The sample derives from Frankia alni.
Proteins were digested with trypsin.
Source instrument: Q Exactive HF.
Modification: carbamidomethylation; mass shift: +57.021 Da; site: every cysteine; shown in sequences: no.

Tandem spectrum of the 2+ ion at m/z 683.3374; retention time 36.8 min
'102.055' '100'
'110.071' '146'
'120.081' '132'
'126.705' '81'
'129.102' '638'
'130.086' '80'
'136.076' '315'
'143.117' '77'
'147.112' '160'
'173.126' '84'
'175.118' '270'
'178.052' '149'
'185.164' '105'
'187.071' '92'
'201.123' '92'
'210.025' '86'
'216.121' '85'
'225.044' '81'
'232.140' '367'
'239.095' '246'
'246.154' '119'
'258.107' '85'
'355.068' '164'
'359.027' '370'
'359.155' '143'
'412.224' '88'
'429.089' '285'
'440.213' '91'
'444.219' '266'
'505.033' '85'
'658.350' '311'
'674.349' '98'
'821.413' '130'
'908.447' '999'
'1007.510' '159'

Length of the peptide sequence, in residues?
Peptide length = 13 residues.

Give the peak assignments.
y1 175.118, y2 232.140, y4 444.219, y6 658.350, y7 821.413, y8 908.447, y9 1007.510, b3 258.107, b4 359.155, b5-H2O 440.213, int(TV-CO) 173.126, int(GE) 187.071, int(TV) 201.123, Imm-E 102.055, Imm-Y 136.076

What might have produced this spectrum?
- AGETVSYTLPN(deam)GR, probability 99%